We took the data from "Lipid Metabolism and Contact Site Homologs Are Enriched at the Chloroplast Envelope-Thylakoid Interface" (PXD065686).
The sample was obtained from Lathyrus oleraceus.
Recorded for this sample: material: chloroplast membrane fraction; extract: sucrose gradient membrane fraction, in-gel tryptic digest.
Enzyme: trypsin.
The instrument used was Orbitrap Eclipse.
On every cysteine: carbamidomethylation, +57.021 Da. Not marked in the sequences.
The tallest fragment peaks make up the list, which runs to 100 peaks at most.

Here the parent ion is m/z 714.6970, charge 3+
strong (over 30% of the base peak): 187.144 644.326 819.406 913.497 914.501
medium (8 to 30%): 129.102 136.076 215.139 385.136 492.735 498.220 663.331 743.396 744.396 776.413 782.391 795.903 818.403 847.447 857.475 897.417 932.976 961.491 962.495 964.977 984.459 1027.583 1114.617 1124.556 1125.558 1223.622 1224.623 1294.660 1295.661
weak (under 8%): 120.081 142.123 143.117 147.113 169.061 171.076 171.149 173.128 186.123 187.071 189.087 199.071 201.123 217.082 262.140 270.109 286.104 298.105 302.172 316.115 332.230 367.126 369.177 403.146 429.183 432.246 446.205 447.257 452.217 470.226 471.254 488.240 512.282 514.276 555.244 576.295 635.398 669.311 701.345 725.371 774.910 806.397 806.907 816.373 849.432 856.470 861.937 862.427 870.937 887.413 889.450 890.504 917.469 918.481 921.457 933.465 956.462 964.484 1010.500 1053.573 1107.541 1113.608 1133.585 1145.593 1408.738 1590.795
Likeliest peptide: TISTQGM[Oxidation]LAVYNALSEDGKK
Match probability: 99%
Modified residues: oxidation on M7
Formula: C91H152N24O33S
Mass error: +0.8 ppm
Explained intensity: 32%
Assigned peaks:
129.10	y1-H2O
136.08	imm Y
147.11	y1
187.14	a2
215.14	b2
302.17	b3
332.23	y3
446.21	int(QGM[Oxidation]L)
447.26	y4
576.30	y5
663.33	y6
776.41	y7
806.40	y15++
847.45	y8
961.49	y9
962.50	y9 M+1
964.48	y18++
1107.54	y10-NH3
1124.56	y10
1125.56	y10 M+1
1223.62	y11
1294.66	y12
1295.66	y12 M+1